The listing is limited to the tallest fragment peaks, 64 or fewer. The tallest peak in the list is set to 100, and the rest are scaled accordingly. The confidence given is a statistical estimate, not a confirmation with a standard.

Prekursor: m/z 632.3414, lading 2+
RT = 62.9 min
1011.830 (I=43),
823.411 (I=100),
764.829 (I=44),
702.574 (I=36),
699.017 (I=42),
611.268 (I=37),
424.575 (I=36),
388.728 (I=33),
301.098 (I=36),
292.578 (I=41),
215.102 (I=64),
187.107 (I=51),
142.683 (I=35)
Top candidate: DVLILEQFMR, possible, 60%
Peaks accounted for: 823.411 [y6+], 215.102 [b2+], 187.107 [a2+]

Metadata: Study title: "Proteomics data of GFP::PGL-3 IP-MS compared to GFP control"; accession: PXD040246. Species sampled: Caenorhabditis elegans. Experimental condition: material: embryos; treatment: heat stress (26 °C); extract: GFP-Trap immunoprecipitation. Digest: trypsin. Acquisition details: instrument Orbitrap Exploris 480, fragmentation HCD.